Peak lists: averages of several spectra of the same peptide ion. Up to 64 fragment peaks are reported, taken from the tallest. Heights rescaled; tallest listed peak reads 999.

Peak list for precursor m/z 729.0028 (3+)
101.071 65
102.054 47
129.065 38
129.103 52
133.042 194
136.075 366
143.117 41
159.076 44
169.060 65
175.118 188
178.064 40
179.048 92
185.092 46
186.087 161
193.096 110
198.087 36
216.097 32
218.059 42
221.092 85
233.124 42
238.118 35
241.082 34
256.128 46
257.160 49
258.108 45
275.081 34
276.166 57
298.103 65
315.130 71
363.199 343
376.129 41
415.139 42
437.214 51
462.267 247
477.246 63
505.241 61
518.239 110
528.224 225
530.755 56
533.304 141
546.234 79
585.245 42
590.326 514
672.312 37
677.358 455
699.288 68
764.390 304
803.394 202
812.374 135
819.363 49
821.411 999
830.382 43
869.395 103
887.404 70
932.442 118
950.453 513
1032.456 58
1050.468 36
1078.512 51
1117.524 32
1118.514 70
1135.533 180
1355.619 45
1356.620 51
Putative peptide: GTGC(cam)GIGGGIGYGQEGSSGAVSTR [0.99]
Mods: carbamidomethylation on C4; Monoisotopic mass: 2183.9866 Da; Backbone bonds with an ion: 18 of 23
Marked peaks: y9 at 821.41; y6 at 590.33; y10 at 950.45; y7 at 677.36; Imm-Y at 136.08; y3 at 363.20; y8 at 764.39; y4 at 462.27; b6-18 at 528.22; y9-18 at 803.39; Imm-C(cam) at 133.04; y1 at 175.12; y12 at 1135.53; internal-GQ at 186.09; y5 at 533.30; b10-18 at 812.37; y10-18 at 932.44; a6 at 518.24; internal-GY-28 at 193.10; b11-18 at 869.40; internal-GY at 221.09; b6 at 546.23; internal-GQE at 315.13; y12-17 at 1118.51; b11 at 887.40; b9-18 at 699.29; Imm-Q at 101.07; b12-18 at 1032.46; y2 at 276.17; y11-18^2 at 530.76; y11 at 1078.51; y14 iso1 at 1356.62; Imm-E at 102.05; y14 at 1355.62; internal-QE at 258.11; b2 at 159.08; b10 at 830.38; b7-18 at 585.25; internal-GC(cam) at 218.06; b5-18 at 415.14; b4 at 376.13; internal-GA at 129.07; b12 at 1050.47; b3-18 at 198.09; internal-GC(cam)G at 275.08; y12-18 at 1117.52; b3 at 216.10

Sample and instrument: Origin (species): Homo sapiens. Spectra were acquired by HCD fragmentation.